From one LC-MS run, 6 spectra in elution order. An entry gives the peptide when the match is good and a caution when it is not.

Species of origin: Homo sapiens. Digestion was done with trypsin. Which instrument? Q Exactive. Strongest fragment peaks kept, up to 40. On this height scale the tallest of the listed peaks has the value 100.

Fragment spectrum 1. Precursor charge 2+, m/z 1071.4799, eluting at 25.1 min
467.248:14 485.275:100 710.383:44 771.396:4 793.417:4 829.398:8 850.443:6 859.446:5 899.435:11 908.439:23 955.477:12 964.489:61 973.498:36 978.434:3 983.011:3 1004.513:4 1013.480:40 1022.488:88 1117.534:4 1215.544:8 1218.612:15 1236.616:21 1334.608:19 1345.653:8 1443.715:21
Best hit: LDTGPQSLS[Phospho]GKST[Phospho]PQPPSGK - 0.30; else LDTGPQSLSGKS[Phospho]T[Phospho]PQPPSGK - 0.25; else LDTGPQS[Phospho]LSGKST[Phospho]PQPPSGK - 0.20; else LDTGPQSLS[Phospho]GKS[Phospho]TPQPPSGK - 0.05; else something else - 0.20
Assigned peaks for the leading candidate: {"485.275": "y5", "1022.488": "prec-H3PO4^2+", "710.383": "y7", "908.439": "y18-H3PO4^2+", "1334.608": "b13-H3PO4", "829.398": "y16-H3PO4^2+", "1345.653": "y13-H3PO4", "793.417": "y8-H3PO4", "978.434": "y9"}

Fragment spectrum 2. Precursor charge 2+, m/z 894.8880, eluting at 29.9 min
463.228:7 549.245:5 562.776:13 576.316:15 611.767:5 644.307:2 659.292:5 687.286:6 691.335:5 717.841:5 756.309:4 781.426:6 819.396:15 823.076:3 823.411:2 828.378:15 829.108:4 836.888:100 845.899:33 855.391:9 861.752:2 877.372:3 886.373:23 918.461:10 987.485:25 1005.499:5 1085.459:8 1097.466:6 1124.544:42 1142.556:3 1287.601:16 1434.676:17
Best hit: QQFYHS[Phospho]VQDLSGGSR - 0.99
Modified residues: phosphorylation on S6
Assigned peaks: {"1124.544": "y11-H3PO4", "845.899": "prec-H3PO4^2+", "987.485": "y10-H3PO4", "886.373": "prec-NH3^2+", "1434.676": "y13-H3PO4", "1287.601": "y12-H3PO4", "576.316": "y6", "819.396": "y8", "562.776": "y11-H3PO4^2+", "918.461": "y9", "1085.459": "y10", "463.228": "y5", "687.286": "b5-NH3", "691.335": "y7", "611.767": "y11^2+", "717.841": "y13-H3PO4^2+", "549.245": "b4-H2O", "644.307": "y12-H3PO4^2+"}

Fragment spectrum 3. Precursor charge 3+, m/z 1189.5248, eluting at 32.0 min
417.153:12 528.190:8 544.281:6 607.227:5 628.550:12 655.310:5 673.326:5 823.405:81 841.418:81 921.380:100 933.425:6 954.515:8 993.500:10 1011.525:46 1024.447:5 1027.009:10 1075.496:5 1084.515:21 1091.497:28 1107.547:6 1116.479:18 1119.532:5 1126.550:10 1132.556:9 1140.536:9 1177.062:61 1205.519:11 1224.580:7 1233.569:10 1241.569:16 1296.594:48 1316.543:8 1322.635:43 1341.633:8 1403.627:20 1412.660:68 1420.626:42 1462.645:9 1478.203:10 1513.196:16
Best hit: VSEEAESQQQWDTSKGEQVSQNGLPAEQGS[Phospho]PR - 0.85; else something else - 0.15
Modified residues: phosphorylation on S30
Assigned peaks: {"921.380": "y8", "823.405": "y8-H3PO4", "1412.660": "y26-H3PO4^2+", "1177.062": "y22-H3PO4^2+", "1322.635": "y13-H3PO4", "1420.626": "y13", "1091.497": "y10", "1116.479": "b10", "1205.519": "y11", "993.500": "y10-H3PO4", "1107.547": "y11-H3PO4", "1024.447": "b18^2+", "655.310": "y6-H3PO4", "1075.496": "y20^2+", "607.227": "y5-NH3"}

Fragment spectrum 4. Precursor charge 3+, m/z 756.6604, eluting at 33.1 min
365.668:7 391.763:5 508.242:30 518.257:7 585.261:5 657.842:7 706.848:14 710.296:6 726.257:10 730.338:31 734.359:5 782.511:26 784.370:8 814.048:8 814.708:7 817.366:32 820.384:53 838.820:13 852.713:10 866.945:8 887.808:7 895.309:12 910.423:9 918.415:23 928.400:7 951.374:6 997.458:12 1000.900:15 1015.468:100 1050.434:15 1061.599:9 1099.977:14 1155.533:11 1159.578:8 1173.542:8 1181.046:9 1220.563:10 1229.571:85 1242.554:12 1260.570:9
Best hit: SLSNS[Phospho]NPDISGTPTSPDDEVR - 0.35; else S[Phospho]LSNSNPDISGTPTSPDDEVR - 0.30; else SLS[Phospho]NSNPDISGTPTSPDDEVR - 0.20; else something else - 0.15
Assigned peaks for the leading candidate: {"1015.468": "y9", "817.366": "y7", "730.338": "y6", "508.242": "y9^2+", "918.415": "y8", "895.309": "b8", "1242.554": "y12-H2O", "997.458": "b10-H3PO4", "1155.533": "b12-H3PO4", "1260.570": "y12", "910.423": "b9-H3PO4", "784.370": "y15-H2O^2+", "1173.542": "y11", "365.668": "y6^2+", "518.257": "y4", "585.261": "b6-H3PO4"}

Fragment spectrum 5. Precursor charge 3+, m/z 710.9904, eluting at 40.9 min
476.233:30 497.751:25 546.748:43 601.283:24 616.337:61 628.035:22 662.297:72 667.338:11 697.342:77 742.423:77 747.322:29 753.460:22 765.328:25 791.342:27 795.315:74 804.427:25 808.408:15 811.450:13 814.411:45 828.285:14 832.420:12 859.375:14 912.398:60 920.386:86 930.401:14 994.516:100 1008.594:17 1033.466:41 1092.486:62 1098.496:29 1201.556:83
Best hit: RVS[Phospho]ATTSFPALEEADAEEK - 0.30; else RVSAT[Phospho]TSFPALEEADAEEK - 0.25; else RVSATTS[Phospho]FPALEEADAEEK - 0.20; else RVSATT[Phospho]SFPALEEADAEEK - 0.15
Assigned peaks for the leading candidate: {"920.386": "y8", "1201.556": "y11", "662.297": "y6", "912.398": "b8-H2O", "1033.466": "y9", "476.233": "y4", "1098.496": "b10", "791.342": "y7", "765.328": "b7-H2O", "601.283": "y11^2+", "930.401": "b8", "832.420": "b8-H3PO4"}

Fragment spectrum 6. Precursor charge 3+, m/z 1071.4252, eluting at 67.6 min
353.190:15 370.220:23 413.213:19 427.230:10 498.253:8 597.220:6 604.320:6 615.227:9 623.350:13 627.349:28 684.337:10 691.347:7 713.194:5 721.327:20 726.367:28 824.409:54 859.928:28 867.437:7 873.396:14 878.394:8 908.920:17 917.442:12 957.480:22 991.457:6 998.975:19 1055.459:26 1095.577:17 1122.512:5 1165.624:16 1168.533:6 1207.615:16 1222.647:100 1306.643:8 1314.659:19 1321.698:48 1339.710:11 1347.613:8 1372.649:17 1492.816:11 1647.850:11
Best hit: [Acetyl]-ASES[Phospho]DTEEFYDAPEDVHLGGGYPVGS[Phospho]PGK - 0.40; else [Acetyl]-AS[Phospho]ESDTEEFYDAPEDVHLGGGYPVGS[Phospho]PGK - 0.30; else [Acetyl]-ASESDT[Phospho]EEFYDAPEDVHLGGGYPVGS[Phospho]PGK - 0.20
Assigned peaks for the leading candidate: {"824.409": "y17-H3PO4^2+", "859.928": "y18-H3PO4^2+", "1055.459": "y11", "957.480": "y11-H3PO4", "721.327": "y7", "998.975": "y20-H3PO4^2+", "908.920": "y18^2+", "1207.615": "y13-H3PO4", "873.396": "y17^2+", "623.350": "y7-H3PO4", "917.442": "y19-H3PO4^2+", "427.230": "y5-H3PO4", "615.227": "b6-H3PO4", "1168.533": "y12", "604.320": "y13-H3PO4^2+", "713.194": "b6"}